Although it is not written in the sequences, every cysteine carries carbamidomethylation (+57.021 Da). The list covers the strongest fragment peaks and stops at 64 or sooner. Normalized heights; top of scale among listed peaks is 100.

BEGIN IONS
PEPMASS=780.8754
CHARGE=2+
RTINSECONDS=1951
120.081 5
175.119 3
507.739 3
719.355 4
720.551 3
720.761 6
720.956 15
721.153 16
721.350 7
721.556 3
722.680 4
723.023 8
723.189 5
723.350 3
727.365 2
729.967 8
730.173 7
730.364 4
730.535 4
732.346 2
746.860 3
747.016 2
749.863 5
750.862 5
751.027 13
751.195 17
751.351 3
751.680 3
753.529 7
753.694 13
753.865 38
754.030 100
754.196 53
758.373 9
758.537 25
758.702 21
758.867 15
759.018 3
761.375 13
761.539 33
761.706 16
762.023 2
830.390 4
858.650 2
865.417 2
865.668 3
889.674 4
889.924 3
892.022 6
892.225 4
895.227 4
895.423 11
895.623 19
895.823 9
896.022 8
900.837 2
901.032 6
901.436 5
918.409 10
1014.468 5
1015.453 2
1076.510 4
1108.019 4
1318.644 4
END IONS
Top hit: NQKDEINETDLK[GG] (0.60)
Neutral mass: 1559.736 Da
Peak identities: 719.355 (y5), 1318.644 (y10)

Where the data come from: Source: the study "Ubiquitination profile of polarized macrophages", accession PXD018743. Source organism: Mus musculus. Conditions of this sample: material: macrophages; treatment: vehicle (PBS); extract: K-ε-GG ubiquitin remnant peptide enrichment. Cleaved with trypsin. Fragmentation by HCD; spectra measured on Q Exactive.